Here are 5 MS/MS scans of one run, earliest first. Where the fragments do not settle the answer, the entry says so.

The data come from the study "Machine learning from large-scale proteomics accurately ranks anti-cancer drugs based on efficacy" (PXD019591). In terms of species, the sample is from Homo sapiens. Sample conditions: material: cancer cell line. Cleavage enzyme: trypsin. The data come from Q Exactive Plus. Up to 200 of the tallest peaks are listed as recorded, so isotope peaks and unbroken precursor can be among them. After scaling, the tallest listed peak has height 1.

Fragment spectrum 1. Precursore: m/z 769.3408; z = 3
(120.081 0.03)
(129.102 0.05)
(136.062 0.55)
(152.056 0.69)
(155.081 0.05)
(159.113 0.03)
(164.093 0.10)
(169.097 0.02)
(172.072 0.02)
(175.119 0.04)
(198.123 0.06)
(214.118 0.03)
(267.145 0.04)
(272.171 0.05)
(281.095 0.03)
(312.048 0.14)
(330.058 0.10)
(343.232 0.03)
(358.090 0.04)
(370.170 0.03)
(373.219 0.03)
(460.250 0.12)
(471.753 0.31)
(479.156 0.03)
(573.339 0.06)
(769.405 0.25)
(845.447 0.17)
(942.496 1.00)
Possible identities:
1) S(ph)KS(ph)PASTSSVNGTPGSQLSTPR, probability 0.25
2) S(ph)KSPASTSSVNGT(ph)PGSQLSTPR, probability 0.10
3) S(ph)KSPASTSS(ph)VNGTPGSQLSTPR, probability 0.05
4) SKS(ph)PASTSSVNGT(ph)PGSQLSTPR, probability 0.05
5) something unlisted, probability 0.55
Peak labels, assuming the first:
y1 +R 175.119
y2 +P 272.171
y3 +T 373.219
y4 +S 460.250
y5 +L 573.339
y8 +GSQ 845.447
y9 +P 942.496
y9^2 471.753
b2-H3PO4 198.123
int(PG) 155.081
int(PA) 169.097
int(NG) 172.072
int(VN) 214.118
int(NGTP) 370.170

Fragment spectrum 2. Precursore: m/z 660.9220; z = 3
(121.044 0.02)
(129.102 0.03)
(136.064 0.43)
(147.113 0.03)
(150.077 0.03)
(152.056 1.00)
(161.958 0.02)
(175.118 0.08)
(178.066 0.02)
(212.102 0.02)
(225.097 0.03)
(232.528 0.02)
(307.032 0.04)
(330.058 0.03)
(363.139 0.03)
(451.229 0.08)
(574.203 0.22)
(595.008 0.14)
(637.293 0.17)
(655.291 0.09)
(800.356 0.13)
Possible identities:
1) SHS(ph)S(ph)LPPNNSYADFER, probability 0.75
2) S(ph)HSS(ph)LPPNNSYADFER, probability 0.05
3) S(ph)HS(ph)SLPPNNSYADFER, probability 0.05
Peak labels, assuming the first:
y1 +R 175.118
y3 +FE 451.229
y5 +AD 637.293
y6 +Y 800.356
y11^2 655.291
b2 +SH 225.097
b5-H3PO4 574.203

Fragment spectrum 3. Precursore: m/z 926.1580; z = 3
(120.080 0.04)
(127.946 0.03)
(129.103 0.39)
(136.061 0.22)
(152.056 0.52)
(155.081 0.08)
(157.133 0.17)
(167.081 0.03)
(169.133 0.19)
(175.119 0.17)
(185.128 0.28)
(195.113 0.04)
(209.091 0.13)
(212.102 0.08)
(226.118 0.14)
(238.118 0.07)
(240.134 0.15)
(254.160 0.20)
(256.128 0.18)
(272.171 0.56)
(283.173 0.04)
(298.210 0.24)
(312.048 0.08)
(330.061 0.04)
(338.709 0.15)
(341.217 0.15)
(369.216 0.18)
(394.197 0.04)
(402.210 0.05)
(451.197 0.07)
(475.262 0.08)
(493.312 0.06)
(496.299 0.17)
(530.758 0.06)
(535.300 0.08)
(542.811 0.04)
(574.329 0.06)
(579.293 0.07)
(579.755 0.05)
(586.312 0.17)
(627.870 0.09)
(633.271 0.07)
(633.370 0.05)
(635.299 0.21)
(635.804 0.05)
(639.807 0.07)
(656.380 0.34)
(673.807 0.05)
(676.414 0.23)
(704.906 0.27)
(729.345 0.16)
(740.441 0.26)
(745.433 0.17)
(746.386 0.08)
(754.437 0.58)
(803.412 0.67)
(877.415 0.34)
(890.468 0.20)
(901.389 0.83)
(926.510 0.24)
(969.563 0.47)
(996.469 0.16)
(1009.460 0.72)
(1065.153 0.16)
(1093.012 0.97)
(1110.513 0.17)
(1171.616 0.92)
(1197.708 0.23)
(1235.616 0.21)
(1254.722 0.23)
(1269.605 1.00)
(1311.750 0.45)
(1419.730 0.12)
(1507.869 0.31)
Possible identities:
1) NKPRPPPLSPLGGPVPSALPNGPPS(ph)PR, probability 0.90
Peak labels:
y1 +R 175.119
y2 +P 272.171
y5 +PPS(ph) 633.271
y8 +PNG 901.389
y8^2 451.197
y12 1269.605
y12^2 635.299
b4 496.299
b10^2 542.811
b11 +L 1197.708
b12 +G 1254.722
b12^2 627.870
b13 +G 1311.750
b13^2 656.380
b14^2 +P 704.906
b15 +V 1507.869
b15^2 754.437
y2-H2O 254.160
y5-H3PO4 535.300
y8-H3PO4 803.412
y8-H3PO4^2 402.210
y9-H2O 996.469
y12-H3PO4 1171.616
y12-H3PO4^2 586.312
b2-NH3 226.118
b9-H2O 969.563
b15-H2O^2 745.433
int(GP) 155.081
int(AL-CO) 157.133
int(AL) 185.128
int(PP) 195.113
int(PN) 212.102
int(PSA-H2O) 238.118
int(PSA) 256.128
y12^2 M+1 635.804

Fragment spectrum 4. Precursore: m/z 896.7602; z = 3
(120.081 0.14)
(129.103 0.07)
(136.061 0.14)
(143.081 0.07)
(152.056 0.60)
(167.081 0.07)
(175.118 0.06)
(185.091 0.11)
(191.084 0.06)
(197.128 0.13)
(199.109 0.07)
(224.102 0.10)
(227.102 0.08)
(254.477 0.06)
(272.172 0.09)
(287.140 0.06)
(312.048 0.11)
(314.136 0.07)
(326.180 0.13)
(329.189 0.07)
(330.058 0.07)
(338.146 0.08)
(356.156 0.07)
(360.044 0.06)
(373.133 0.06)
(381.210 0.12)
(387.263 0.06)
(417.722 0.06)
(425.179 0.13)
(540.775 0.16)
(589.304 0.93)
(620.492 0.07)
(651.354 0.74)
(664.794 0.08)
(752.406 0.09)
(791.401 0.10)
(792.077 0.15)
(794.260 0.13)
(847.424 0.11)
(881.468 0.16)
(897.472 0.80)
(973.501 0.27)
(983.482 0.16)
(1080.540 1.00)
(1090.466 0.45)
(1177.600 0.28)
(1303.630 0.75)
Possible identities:
1) AGGTSSPSPVVFTVGS(ph)PPSGSTPPQGPR, probability 0.85
2) something unlisted, probability 0.15
Peak labels:
y1 +R 175.118
y2 +P 272.172
y3 +G 329.189
y6 +PPQ 651.354
y6^2 326.180
y7 +T 752.406
y10 +SGS 983.482
y11 +P 1080.540
y11^2 540.775
y12 +P 1177.600
y12^2 589.304
b4 287.140
y14-H3PO4 1303.630
y20-H3PO4^2 973.501
b5-H2O 356.156
int(SP-H2O) 167.081
int(SP) 185.091
int(PV) 197.128
int(TP) 199.109
int(PSPV) 381.210
imm. F 120.081

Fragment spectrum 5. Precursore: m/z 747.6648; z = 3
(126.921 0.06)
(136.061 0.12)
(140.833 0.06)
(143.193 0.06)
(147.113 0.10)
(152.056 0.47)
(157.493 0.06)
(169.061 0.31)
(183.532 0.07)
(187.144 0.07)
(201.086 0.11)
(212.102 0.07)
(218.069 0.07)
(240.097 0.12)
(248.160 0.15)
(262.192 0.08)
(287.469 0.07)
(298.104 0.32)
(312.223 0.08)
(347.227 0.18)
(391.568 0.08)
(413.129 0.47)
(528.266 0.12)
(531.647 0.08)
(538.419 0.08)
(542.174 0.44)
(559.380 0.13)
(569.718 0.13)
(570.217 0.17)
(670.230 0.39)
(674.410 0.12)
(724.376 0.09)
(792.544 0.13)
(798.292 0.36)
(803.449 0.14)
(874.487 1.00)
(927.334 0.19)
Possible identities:
1) (ac)-S(ph)GEDEQQEQTIAEDLVVTK, probability 0.99
Peak labels:
y1 +K 147.113
y2 +T 248.160
y3 +V 347.227
y5 +LV 559.380
y6 +D 674.410
y7 +E 803.449
y8 +A 874.487
b2-H3PO4 169.061
b3-H3PO4 298.104
b4-H3PO4 413.129
b5-H3PO4 542.174
b6-H3PO4 670.230
b7-H3PO4 798.292
b8-H3PO4 927.334
int(AE) 201.086